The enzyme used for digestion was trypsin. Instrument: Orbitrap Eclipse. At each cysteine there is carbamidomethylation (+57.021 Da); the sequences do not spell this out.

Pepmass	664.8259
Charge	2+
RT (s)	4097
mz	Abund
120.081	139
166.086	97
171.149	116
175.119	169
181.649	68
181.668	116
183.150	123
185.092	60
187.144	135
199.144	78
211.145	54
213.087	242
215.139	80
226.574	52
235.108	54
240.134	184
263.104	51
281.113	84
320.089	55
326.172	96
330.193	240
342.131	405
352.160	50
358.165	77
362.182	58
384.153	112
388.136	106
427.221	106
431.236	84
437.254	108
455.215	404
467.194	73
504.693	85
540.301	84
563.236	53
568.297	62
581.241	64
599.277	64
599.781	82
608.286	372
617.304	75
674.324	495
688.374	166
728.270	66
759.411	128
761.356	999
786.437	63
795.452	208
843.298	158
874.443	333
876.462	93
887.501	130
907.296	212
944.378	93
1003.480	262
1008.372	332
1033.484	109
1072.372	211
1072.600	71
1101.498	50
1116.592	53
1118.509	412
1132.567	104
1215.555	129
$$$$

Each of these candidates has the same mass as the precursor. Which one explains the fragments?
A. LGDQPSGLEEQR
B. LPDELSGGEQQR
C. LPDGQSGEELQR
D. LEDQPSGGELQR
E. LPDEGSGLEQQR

LPDELSGGEQQR, listed as B. Matches (b and y ions) = 3 for A, 14 for B, 7 for C, 4 for D and 11 for E.

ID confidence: near certain
Fragment ions: [(175.12, "y1"), (183.15, "a2"), (185.09, "int PD-28"), (211.15, "b2"), (213.09, "int PD"), (326.17, "b3"), (342.13, "int PDE"), (427.22, "a4"), (431.24, "y3"), (455.22, "b4"), (540.30, "a5"), (568.30, "b5"), (599.28, "y11-18^2"), (599.78, "y11-18^2 M+1"), (608.29, "y11^2"), (617.30, "y5"), (674.32, "y6"), (761.36, "y7"), (874.44, "y8"), (1003.48, "y9"), (1118.51, "y10"), (1215.56, "y11")]